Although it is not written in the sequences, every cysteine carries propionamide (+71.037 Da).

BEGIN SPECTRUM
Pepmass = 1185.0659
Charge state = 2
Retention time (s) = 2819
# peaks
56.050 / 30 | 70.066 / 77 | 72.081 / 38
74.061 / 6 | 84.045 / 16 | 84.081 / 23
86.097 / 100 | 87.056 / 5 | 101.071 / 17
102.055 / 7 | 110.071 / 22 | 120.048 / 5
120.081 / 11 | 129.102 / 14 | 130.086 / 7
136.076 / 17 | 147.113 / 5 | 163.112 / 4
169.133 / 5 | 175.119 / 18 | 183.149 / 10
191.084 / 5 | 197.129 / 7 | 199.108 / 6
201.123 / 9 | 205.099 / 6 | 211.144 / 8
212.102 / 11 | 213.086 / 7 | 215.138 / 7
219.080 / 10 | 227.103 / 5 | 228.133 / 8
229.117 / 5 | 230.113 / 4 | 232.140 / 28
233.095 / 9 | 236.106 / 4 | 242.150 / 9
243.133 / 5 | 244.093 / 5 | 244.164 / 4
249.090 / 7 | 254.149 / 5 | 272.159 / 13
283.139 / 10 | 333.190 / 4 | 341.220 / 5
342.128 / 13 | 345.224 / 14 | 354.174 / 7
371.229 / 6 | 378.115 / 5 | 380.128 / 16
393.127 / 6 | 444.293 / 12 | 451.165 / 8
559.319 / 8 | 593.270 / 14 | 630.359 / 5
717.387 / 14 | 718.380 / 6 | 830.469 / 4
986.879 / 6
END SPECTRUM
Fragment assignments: 175.12 y1 +R; 232.14 y2 +G; 345.22 y3 +L; 444.29 y4 +V; 559.32 y5 +D; 630.36 y6 +A; 717.39 y7 +S; 830.47 y8 +L; 233.10 b2 +TM; 380.13 b3 +M[+15.9949]; 451.17 b4 +A; 74.06 a1; 205.10 a2; 254.15 int(ALS-H2O); 272.16 int(ALS); 393.13 int(M[+15.9949]AC); 72.08 V immonium; 84.05 Q-NH3 immonium; 86.10 L/I immonium; 87.06 N immonium; 101.07 Q immonium
Sequences that fit: {"TMM[+15.9949]ACGGSIQTSVNALSADVLGR": "50%", "TM[+15.9949]MACGGSIQTSVNALSADVLGR": "45%"}
The doubt is over which residue is modified.
From protein: T-complex protein 1 subunit eta (CCT7, Q99832) | Position in protein: 322-344 | Precursor neutral mass: 2368.117 Da

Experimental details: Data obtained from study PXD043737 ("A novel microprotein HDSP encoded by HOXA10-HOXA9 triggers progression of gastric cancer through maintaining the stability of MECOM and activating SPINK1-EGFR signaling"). The biological material was derived from Homo sapiens. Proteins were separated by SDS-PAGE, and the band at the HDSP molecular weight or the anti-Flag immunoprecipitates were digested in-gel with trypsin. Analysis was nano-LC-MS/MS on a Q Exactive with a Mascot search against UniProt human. Digestion protease: trypsin. Precursors were fragmented using HCD; instrument: Q Exactive HF.